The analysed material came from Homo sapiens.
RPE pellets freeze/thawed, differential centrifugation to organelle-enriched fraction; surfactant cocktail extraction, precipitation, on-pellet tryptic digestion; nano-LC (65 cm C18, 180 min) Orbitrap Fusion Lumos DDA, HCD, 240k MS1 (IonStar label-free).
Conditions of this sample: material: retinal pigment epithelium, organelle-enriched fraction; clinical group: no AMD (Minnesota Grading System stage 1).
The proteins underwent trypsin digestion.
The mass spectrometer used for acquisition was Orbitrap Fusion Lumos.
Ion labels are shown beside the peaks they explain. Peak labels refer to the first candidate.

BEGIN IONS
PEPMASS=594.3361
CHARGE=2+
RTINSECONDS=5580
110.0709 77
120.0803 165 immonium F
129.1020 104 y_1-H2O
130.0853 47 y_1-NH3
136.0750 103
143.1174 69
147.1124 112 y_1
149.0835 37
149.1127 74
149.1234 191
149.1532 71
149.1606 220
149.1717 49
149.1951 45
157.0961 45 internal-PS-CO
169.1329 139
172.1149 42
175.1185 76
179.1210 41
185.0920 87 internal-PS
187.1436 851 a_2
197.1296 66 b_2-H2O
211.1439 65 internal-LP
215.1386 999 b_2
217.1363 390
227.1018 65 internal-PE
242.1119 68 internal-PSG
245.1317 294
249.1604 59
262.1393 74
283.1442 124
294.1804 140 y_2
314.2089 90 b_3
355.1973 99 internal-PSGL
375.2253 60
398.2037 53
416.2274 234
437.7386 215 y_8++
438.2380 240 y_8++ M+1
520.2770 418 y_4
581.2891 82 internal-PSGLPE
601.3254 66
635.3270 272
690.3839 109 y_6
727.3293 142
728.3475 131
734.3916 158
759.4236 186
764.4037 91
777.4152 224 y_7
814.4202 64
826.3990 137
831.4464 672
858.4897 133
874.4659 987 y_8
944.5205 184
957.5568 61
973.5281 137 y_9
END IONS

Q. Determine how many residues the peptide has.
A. A total of 11 residues.

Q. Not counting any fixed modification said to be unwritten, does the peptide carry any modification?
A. Negative.

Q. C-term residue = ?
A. K, that is, lysine.

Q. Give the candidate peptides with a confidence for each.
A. {"TLVPSGLPEFK": 0.99}

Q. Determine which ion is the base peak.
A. The signal at m/z 215.1386 is annotated b_2: the first 2 residues (TL), charge 1+.